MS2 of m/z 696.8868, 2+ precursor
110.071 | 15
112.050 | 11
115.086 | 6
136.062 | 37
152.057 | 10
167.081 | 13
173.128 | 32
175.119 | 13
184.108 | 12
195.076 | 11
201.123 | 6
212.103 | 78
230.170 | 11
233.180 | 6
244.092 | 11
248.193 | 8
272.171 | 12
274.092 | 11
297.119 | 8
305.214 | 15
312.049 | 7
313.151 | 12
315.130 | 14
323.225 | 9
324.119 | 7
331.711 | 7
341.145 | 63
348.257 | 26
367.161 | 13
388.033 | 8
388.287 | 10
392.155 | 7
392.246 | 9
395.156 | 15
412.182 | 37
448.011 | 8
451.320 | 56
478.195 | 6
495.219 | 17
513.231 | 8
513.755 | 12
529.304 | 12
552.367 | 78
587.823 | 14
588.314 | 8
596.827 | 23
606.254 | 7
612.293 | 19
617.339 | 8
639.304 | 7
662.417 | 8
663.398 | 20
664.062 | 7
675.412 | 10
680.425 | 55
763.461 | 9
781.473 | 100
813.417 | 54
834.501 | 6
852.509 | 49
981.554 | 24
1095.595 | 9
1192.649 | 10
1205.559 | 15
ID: TVPNEATQTK(tmtpro), high
Formula: C53[13C]7H102N14[15N]2O21
Monoisotopic mass: 1391.7581 Da
Share of listed intensity explained: 63%
Cleavages seen: 8 of 9
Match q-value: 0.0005
Organism: Rattus norvegicus
Residues whose order the peaks leave open: T1-V2
Peak assignments: 173.128 = a2 | 184.108 = int(PN-CO) | 201.123 = b2 | 212.103 = int(PN) | 244.092 = int(NE) | 297.119 = int(NEA-H2O) | 305.214 = whole tag | 315.130 = int(NEA) | 341.145 = int(PNE) | 412.182 = int(PNEA) | 451.320 = y1 | 513.231 = int(PNEAT) | 552.367 = y2 | 587.823 = y8-H2O++ | 588.314 = y8-NH3++ | 596.827 = y8++ | 612.293 = b6 | 662.417 = y3-H2O | 663.398 = y3-NH3 | 680.425 = y3 | 763.461 = y4-H2O | 781.473 = y4 | 834.501 = y5-H2O | 852.509 = y5 | 981.554 = y6 | 1095.595 = y7 | 1192.649 = y8

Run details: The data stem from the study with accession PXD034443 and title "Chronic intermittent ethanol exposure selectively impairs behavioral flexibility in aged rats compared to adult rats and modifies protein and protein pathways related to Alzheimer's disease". The sample was taken from Rattus norvegicus. Sample details: material: hippocampus; time: aged (70 weeks old at start); extract: phosphopeptide enrichment; tmt mix: ethanol gavage and water gavage rats; fraction: 4. Protease for the digest: trypsin. Data were collected on Q Exactive HF.